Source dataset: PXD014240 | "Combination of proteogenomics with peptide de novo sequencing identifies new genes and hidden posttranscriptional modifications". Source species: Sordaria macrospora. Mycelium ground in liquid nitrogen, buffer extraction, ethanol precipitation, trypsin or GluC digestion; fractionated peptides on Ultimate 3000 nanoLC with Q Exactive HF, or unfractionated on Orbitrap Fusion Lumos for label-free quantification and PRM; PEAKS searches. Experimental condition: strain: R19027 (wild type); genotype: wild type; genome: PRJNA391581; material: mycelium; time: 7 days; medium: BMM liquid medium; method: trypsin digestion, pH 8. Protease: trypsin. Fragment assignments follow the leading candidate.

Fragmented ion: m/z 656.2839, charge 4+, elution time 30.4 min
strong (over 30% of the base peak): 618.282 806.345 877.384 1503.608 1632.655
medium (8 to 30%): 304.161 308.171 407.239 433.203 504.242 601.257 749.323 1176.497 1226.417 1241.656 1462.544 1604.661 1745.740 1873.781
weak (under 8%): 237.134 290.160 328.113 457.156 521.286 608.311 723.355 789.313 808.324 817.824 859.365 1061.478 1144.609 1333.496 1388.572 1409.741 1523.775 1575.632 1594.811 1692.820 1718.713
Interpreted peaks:
ion	m/z
b16	1632.66
y7	806.35
y5	618.28
y8	877.38
b15	1503.61
b12	1176.50
b3	308.17
b17	1745.74
y4	504.24
y6	749.32
y5-NH3	601.26
y2	304.16
b4	407.24
b19	1873.78
a16	1604.66
y3	433.20
y7-NH3	789.31
PDDE internal	457.16
b16-NH3++	808.32
b14	1388.57
VH internal	237.13
DPD internal	328.11
b5	521.29
y8-H2O	859.37
b6	608.31
b11	1061.48
b3-H2O	290.16
Putative IDs:
#1 AVHVNSN[Deamidated]GSGHDPDDELAGMNAEER (prob. 0.90)
Mods: deamidation on N7
Monoisotopic mass: 2621.1048 Da
Error: +0.6 ppm
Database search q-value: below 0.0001
Protein: Glc8 protein (SMACR_07952, A0A8S8ZSQ0)
Measured neutral mass: 2621.106 Da